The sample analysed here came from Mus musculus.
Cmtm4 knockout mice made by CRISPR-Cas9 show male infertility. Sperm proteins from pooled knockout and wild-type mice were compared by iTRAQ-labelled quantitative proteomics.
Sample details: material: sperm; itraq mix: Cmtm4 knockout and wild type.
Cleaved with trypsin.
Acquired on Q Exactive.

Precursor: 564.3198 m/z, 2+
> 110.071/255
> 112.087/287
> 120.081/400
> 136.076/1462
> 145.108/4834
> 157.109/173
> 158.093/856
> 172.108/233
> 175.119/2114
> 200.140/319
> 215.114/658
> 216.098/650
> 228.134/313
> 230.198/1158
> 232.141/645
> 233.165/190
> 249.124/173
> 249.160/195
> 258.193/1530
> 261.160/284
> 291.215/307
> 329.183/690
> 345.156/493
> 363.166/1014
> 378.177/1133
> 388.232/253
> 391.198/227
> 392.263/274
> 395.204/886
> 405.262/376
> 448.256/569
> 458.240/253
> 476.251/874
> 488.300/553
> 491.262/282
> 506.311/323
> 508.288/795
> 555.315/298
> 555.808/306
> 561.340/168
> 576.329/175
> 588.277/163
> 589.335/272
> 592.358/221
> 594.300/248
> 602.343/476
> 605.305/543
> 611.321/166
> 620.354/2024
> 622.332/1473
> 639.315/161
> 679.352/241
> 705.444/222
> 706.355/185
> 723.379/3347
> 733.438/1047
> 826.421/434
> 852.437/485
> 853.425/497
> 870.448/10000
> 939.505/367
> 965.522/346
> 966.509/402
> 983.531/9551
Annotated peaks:
* 870.448 = y7
* 145.108 = whole tag
* 723.379 = y6
* 175.119 = y1
* 620.354 = b4
* 258.193 = b1
* 622.332 = y5
* 136.076 = imm. Y
* 230.198 = a1
* 378.177 = y3-NH3
* 733.438 = b5
* 363.166 = internal-FTN
* 395.204 = y3
* 476.251 = internal-FTNL
* 158.093 = y1-NH3
* 508.288 = y4
* 329.183 = internal-TNL
* 215.114 = y2-NH3
* 216.098 = internal-TN
* 232.141 = y2
* 488.300 = b3-H2O
* 605.305 = y5-NH3
* 853.425 = y7-NH3
* 345.156 = internal-FTN-H2O
* 852.437 = y7-H2O
* 602.343 = b4-H2O
* 120.081 = imm. F
* 405.262 = b2
* 506.311 = b3
* 200.140 = internal-NL-CO
* 228.134 = internal-NL
* 555.808 = p-NH3 2+
* 555.315 = p-H2O 2+
* 112.087 = imm. R-NH3
* 491.262 = y4-NH3
* 391.198 = internal-NLY
* 705.444 = a5
* 592.358 = a4
* 706.355 = y6-NH3
* 157.109 = y1-H2O
* 249.124 = internal-FT
Interpretation: [+144.1021]-IFTNLYGR 99%
PTMs: an iTRAQ 4-plex tag on the N-terminus; Formula: C50[13C]3H82N13[15N]O13; Monoisotopic mass: 1126.6257 Da; Mass error: -0.6 ppm; Share of listed intensity explained: 74%; Bonds covered: 7 of 7; Precursor neutral mass: 1126.625 Da; Order not shown by the fragments: none